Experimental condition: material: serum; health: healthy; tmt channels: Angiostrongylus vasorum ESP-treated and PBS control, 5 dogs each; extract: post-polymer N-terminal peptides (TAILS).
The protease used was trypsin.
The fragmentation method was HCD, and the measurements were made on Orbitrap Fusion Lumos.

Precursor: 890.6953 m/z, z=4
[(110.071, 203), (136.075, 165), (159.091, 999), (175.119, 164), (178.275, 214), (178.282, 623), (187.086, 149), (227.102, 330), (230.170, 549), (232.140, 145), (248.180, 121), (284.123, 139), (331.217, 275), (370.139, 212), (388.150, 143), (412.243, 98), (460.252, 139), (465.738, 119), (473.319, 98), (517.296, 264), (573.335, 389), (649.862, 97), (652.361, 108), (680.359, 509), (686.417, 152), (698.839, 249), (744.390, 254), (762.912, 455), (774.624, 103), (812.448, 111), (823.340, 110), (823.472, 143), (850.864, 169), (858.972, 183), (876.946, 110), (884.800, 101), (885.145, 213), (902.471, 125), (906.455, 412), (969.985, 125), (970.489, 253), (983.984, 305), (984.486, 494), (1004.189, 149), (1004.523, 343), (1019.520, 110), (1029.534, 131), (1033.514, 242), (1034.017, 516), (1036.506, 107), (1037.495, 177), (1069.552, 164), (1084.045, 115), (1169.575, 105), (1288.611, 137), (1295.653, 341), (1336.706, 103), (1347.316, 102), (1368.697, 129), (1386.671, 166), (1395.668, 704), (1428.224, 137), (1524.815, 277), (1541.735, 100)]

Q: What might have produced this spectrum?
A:
* [+229.1629]-TWYPEMPK[+229.1629]C[+57.0215]EWVVPEGC[+57.0215]EHILK[+100.0160]GR	highly likely, 90%

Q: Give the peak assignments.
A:
imm H 110.071
imm Y 136.075
imm W 159.091
y1 175.119
intact tag 230.170
y2 232.140
int(PEG) 284.123
b1 331.217
y6++ 412.243
y3 460.252
b2 517.296
y4 573.335
a3 652.361
b3 680.359
y5 686.417
int(PK[+229.1629]C[+57.0215]E) 744.390
int(PEMPK[+229.1629]) 812.448
y6 823.472
b5 906.455
b11++ 983.984
b11++ isotope 984.486
int(PK[+229.1629]C[+57.0215]EWV) 1029.534
b12++ 1033.514
b12++ isotope 1034.017
b6 1037.495
y9 1169.575
y11 1395.668